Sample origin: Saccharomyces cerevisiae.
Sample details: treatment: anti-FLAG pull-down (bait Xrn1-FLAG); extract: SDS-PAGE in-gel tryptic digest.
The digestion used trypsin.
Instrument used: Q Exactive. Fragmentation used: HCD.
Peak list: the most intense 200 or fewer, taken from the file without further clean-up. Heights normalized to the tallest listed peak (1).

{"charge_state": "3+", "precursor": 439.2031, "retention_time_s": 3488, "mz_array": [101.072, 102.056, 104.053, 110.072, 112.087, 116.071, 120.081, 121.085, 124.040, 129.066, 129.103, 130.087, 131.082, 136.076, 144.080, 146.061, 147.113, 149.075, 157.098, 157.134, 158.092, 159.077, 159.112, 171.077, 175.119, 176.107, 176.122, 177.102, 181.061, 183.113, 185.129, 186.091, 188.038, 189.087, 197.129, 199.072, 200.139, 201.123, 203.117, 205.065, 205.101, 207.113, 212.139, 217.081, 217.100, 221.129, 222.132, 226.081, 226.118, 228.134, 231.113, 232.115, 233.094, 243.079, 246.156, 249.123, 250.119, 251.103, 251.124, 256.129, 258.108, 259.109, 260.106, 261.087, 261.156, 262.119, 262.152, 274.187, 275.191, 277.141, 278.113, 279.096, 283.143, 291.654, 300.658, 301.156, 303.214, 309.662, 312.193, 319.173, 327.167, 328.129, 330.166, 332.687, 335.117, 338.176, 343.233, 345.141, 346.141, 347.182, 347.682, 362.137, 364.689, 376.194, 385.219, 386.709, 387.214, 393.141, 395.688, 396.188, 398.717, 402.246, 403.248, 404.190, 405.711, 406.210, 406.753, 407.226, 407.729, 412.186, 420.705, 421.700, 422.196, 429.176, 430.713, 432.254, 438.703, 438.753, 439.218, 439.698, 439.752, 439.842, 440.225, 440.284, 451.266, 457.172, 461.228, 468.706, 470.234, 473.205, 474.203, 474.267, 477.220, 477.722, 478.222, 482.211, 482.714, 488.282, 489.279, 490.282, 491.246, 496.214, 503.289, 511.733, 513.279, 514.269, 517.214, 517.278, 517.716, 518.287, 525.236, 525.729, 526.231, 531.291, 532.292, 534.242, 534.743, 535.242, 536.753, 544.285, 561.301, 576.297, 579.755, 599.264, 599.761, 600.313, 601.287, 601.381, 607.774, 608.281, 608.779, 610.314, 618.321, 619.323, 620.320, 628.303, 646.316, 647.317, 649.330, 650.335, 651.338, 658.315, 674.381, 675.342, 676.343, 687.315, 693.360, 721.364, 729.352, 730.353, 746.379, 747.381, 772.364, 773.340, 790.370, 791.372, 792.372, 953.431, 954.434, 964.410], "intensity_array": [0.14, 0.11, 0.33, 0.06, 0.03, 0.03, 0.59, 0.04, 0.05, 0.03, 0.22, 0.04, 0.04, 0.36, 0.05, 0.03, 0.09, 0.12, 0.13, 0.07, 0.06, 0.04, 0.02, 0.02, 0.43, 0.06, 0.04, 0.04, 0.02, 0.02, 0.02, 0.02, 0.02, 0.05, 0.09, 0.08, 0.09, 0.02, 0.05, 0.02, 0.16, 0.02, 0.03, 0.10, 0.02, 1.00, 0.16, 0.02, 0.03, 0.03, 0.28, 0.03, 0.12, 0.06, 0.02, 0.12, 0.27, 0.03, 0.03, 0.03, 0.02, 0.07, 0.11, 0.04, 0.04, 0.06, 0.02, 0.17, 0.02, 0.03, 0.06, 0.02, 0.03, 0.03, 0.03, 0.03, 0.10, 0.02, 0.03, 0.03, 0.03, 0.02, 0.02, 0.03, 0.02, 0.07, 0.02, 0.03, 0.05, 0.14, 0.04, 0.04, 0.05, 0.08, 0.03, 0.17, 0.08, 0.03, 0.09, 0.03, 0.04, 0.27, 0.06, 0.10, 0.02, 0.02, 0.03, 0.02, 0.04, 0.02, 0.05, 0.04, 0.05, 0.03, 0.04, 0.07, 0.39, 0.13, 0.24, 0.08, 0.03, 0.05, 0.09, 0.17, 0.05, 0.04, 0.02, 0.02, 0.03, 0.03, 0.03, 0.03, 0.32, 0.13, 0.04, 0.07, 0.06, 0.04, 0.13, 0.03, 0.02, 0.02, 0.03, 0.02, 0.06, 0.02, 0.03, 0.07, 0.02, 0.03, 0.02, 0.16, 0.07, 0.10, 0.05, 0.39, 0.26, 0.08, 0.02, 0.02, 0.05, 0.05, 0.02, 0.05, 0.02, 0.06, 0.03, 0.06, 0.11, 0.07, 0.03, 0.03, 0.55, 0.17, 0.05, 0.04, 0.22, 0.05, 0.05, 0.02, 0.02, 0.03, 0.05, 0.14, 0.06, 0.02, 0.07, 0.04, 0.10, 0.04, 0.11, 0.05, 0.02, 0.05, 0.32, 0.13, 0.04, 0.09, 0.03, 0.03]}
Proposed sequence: TFNYDNEEKR [almost certain]
Formula: C56H82N16O21; Monoisotopic mass: 1314.5840 Da; Precursor error: +2.6 ppm; Bond coverage: 9 of 9; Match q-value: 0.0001; Stretches of unproven order: none
What each peak is: 102.06 [immonium E]; 112.09 [immonium R-NH3]; 120.08 [immonium F]; 121.09 [immonium F iso1]; 136.08 [immonium Y]; 158.09 [y1-NH3]; 175.12 [y1]; 176.12 [y1 iso1]; 221.13 [a2]; 222.13 [a2 iso1]; 231.11 [b2-H2O]; 232.12 [b2-H2O iso1]; 249.12 [b2]; 250.12 [internal NY-CO]; 251.10 [internal YD-CO]; 251.12 [internal NY-CO iso1]; 262.12 [internal FN]; 278.11 [internal NY]; 279.10 [internal YD]; 303.21 [y2]; 338.18 [y5^2]; 346.14 [b3-NH3]; 393.14 [internal NYD]; 395.69 [y6^2]; 396.19 [y6^2 iso1]; 432.25 [y3]; 468.71 [y7-NH3^2]; 477.22 [y7^2]; 477.72 [y7^2 iso1]; 478.22 [y7^2 iso2]; 525.24 [y8-H2O^2]; 525.73 [y8-NH3^2]; 526.23 [y8-NH3^2 iso1]; 534.24 [y8^2]; 534.74 [y8^2 iso1]; 535.24 [y8^2 iso2]; 561.30 [y4]; 599.26 [y9-NH3^2]; 599.76 [y9-NH3^2 iso1]; 607.77 [y9^2]; 608.28 [y9^2 iso1]; 608.78 [y9^2 iso2]; 658.32 [y5-NH3]; 675.34 [y5]; 676.34 [y5 iso1]; 772.36 [y6-H2O]; 773.34 [y6-NH3]; 790.37 [y6]; 791.37 [y6 iso1]; 792.37 [y6 iso2]; 953.43 [y7]; 954.43 [y7 iso1]